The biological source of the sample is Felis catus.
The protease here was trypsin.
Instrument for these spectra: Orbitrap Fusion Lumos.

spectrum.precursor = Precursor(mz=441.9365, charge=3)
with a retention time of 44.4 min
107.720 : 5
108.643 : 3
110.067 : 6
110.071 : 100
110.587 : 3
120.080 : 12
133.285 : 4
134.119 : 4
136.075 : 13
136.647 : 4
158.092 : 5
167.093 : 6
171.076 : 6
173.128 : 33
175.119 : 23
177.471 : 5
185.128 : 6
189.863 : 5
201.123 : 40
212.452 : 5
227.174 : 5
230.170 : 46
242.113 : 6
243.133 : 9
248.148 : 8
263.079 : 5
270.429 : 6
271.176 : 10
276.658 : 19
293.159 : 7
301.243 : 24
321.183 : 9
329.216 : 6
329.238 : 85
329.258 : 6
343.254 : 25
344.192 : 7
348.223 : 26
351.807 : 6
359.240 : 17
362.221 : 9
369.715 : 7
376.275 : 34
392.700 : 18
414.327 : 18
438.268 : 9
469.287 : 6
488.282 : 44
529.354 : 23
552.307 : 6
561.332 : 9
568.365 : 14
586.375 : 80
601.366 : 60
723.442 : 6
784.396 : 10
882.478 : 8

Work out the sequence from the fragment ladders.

The precursor at m/z 441.9365 with charge 3+ has a neutral mass of 1322.788 Da.

The y-ion series, read from the C-terminus, with a start of 19.018 (water plus a proton):
y1 175.119: +156.101 = R
y3 359.240: +184.121 = a gap that fits A + L/I (order open)
y4 488.282: +129.042 = E
y5 601.366: +113.084 = L/I
y? 882.478: +281.112 = a gap that this step does not resolve
From the end of the y ladder to the whole peptide (MH+): 441.32 = a gap that fits L/I + V, after taking off the terminal +229.16 (order open)

The b series is read from the N-terminus and starts from a proton (1.007):
b1 329.238: +328.231 = V with the terminal +229.16
b3 529.354: +200.116 = a gap that fits L/I + S, or T + V (order open)
b4 586.375: +57.021 = G

Across the two ladders, b 329.238 to the complement of y 882.478: 113.09 = L/I
Across the two ladders, b 529.354 to the complement of y 882.478: 87.03 = S
Across the two ladders, b 586.375 to the complement of y 601.366: 137.06 = H

Reading, N- to C-terminus: [TMT6plex]-VLSGHLE<184.121>R (unresolved stretches are given as masses). Mass does not tell L from I, so L stands for either.

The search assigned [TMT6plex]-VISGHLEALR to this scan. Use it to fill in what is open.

AL accounts for the 184.121 gap (calc. 184.121).
The whole peptide comes to 1322.787 Da, against 1322.788 measured.

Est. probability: 99%
Assigned peaks: 110.07 is imm(H), 158.09 is y1-NH3, 173.13 is int(IS-CO), 175.12 is y1, 185.13 is int(AL), 201.12 is int(IS), 230.17 is intact tag, 243.13 is int(LE), 271.18 is y2-NH3, 301.24 is a1, 329.24 is b1, 359.24 is y3, 362.22 is b5++, 369.72 is y6++, 414.33 is a2, 488.28 is y4, 529.35 is b3, 568.37 is b4-H2O, 586.38 is b4, 601.37 is y5, 882.48 is y8